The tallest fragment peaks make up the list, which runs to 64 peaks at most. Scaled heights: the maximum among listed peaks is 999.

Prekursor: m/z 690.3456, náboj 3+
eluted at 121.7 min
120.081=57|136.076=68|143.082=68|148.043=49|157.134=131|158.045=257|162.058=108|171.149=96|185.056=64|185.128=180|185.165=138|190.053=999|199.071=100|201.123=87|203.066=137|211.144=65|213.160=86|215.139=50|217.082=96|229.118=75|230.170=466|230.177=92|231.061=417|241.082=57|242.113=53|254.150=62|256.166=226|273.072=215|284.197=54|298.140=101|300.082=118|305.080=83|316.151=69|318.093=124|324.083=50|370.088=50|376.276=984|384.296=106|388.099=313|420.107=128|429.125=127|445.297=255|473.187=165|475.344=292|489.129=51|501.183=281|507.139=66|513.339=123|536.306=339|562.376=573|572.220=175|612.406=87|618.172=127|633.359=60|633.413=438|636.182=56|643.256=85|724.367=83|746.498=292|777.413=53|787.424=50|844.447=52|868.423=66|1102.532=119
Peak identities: y(1) at 376.276, y(2) at 475.344, y(3) at 562.376, y(4) at 633.413, y(5) at 746.498, b(1) at 190.053, b(2) at 305.080, b(3) at 420.107, b(4) at 507.139, b(5) at 636.182, b(2)-CH4SO at 241.082, b(4)-H2O at 489.129, b(5)-H2O at 618.172, a(1) at 162.058, int SEV-H2O at 298.140, int DDS-H2O at 300.082, int SEV at 316.151, int DDS at 318.093, intact tag at 230.170
Possible peptides:
#1 [+42.0106]-M[+15.9949]DDSEVESTASILASVK[+229.1629] (very high)
Chemical formula: C83[13C]4H146N19[15N]O35S
Calculated mass: 2068.0085 Da
Mass error: +3.1 ppm
Share of listed intensity explained: 48%
Bond coverage: 10 of 16
Protein match: Catenin delta-1 (CTNND1, O60716)
Protein's organism: Homo sapiens

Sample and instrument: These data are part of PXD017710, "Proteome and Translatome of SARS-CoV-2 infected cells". Material from Homo sapiens was analysed. Sample details: run type: fraction series; material: cells; fraction: 2. Proteins were digested with trypsin. Data were collected with HCD fragmentation on Q Exactive HF.